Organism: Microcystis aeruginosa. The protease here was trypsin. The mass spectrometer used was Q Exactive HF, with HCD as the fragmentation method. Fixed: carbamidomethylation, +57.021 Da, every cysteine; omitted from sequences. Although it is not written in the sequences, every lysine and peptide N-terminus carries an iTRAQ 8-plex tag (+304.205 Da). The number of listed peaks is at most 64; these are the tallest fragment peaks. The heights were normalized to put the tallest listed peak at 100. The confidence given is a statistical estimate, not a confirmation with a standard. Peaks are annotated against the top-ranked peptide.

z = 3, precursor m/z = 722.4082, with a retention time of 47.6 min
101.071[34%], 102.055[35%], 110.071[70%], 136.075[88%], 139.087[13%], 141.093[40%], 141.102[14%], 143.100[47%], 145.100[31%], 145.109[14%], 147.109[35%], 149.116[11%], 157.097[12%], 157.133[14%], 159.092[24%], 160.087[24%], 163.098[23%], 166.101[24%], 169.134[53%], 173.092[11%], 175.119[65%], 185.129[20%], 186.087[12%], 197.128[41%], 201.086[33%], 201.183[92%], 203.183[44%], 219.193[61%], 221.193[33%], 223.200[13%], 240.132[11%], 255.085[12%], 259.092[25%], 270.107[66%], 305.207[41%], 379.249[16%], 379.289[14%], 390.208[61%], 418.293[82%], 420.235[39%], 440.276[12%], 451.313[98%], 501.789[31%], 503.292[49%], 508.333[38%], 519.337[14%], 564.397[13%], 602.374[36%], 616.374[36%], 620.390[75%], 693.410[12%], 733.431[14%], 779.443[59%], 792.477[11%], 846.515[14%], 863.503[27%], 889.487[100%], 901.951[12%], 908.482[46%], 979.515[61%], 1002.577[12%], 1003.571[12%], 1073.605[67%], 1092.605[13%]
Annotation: y1 175.119; y3 390.208; y4 503.292; y5 616.374; y6 779.443; y7 908.482; y8 979.515; y9 1092.605; b1 418.293; b2 519.337; b3 620.390; b6 889.487; b7 1002.577; b8 1073.605; b3-18 602.374; internal PGD 270.107; Q immonium 101.071; E immonium 102.055; Y immonium 136.075
Assignment: ITTPGDLAIAEYILSQR
Probability: 99%
Mods: only the fixed ones | Theoretical neutral mass: 2164.2046 Da | Error: -0.9 ppm | Matched intensity: 44% | Bonds covered: 13 of 16 | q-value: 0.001 | Source protein: 2-C-methyl-D-erythritol 4-phosphate cytidylyltransferase (ispD, B0JUF7) | Position in protein: 209-225 | Species: Microcystis aeruginosa | Precursor neutral mass: 2164.203 Da | Stretches of unproven order: P4-D6, S15-Q16